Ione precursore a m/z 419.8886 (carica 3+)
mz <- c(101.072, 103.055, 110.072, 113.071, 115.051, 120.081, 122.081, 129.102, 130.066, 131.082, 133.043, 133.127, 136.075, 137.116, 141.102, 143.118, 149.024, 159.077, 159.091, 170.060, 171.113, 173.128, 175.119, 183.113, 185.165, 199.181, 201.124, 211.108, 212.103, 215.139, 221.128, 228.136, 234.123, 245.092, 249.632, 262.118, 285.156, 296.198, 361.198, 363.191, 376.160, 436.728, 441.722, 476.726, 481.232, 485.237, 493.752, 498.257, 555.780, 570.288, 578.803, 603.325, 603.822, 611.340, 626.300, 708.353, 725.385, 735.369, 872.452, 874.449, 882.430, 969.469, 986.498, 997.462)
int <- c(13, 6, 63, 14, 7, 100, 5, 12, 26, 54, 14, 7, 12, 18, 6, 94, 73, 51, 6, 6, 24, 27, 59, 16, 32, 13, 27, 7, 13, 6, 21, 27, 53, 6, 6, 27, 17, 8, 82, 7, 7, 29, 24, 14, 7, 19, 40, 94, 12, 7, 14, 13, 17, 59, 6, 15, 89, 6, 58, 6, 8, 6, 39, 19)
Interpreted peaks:
ion	m/z
y1 +R	175.119
y2 +W	361.198
y3 +H	498.257
y3²⁺	249.632
y4 +L	611.340
y5 +N	725.385
y6 +F	872.452
y6²⁺	436.728
y7 +N	986.498
y7²⁺	493.752
y9²⁺ +GL	578.803
b2 +TG	159.077
y3-NH3	481.232
y5-NH3	708.353
y7-NH3	969.469
y7-NH3²⁺	485.237
y9-NH3²⁺	570.288
a2	131.082
internal GL-CO	143.118
internal GL	171.113
internal LN	228.136
internal NF-CO	234.123
internal NF	262.118
internal GLN	285.156
internal NFN	376.160
imm H	110.072
imm F	120.081
imm W	159.091
Top hit: TGLNFNLHWR, 99%
Precursor mass error: +2.0 ppm; Intensity explained: 69%; Cleavages seen: 9 of 9; From protein: Histone PARylation factor 1 (HPF1, Q9NWY4); Neutral mass: 1256.644 Da

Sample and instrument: The biological source of the sample is Homo sapiens. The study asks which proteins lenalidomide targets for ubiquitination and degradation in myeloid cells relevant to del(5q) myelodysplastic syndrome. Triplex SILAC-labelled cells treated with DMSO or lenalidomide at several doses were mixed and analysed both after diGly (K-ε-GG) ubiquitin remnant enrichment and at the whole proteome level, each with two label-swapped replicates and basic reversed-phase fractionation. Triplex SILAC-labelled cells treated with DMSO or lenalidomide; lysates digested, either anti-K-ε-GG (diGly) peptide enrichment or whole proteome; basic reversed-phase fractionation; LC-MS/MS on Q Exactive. The sample: extract: diGly (K-epsilon-GG) ubiquitin remnant enrichment; method: triplex SILAC (light/medium/heavy), basic reversed-phase fractionation, Q Exactive; silac mix: light DMSO, medium lenalidomide 1 uM, heavy lenalidomide 10 uM; fraction: 1. Fragmentation: HCD.